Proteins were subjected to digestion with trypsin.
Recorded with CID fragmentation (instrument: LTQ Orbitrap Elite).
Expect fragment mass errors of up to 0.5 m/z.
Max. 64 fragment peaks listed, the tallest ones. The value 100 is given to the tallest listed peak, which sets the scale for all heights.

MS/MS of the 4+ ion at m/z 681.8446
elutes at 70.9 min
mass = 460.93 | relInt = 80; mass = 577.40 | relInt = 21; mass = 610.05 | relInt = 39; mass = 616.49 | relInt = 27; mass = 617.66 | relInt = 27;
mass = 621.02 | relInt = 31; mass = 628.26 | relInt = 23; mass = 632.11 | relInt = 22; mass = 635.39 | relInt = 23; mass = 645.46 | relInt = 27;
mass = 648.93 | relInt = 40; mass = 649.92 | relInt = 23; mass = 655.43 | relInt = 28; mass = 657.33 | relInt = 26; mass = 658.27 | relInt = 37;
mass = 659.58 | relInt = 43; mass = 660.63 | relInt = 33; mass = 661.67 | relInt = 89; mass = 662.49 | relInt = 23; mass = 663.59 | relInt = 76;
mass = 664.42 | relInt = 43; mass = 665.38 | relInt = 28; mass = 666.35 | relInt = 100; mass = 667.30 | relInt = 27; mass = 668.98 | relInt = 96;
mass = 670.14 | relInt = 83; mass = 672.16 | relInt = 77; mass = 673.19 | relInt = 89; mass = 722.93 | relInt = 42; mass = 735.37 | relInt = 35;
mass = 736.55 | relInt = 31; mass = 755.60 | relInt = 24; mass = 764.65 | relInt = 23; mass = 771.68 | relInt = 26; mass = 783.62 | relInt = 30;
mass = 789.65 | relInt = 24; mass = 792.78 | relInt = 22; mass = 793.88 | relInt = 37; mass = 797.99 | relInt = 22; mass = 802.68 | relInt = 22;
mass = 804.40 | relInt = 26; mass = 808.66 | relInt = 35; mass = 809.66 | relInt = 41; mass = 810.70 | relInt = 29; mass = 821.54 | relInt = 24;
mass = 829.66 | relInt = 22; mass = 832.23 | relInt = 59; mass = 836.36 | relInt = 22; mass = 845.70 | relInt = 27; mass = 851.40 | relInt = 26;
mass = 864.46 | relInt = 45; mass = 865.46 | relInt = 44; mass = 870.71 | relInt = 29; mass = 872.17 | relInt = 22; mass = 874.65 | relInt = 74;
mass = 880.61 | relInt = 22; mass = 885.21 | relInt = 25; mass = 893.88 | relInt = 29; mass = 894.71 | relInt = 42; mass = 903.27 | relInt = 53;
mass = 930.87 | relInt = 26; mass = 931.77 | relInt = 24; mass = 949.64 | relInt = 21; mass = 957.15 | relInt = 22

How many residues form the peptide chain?
23 residues long.

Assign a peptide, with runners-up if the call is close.
HTTFM(+15.99)TEIENVKIEDGKFNDIVK (confidence 99%)

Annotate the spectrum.
874.65 y15²⁺ | 864.46 b7 | 845.70 b14²⁺ | 903.27 b15²⁺ | 735.37 y6 or b6

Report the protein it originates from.
Phosphoribosylformylglycinamidine synthase (purL, A0AAX3H3P0), residues 236 to 258 (not unique: other genes encoding it, 2).

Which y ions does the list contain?
y15.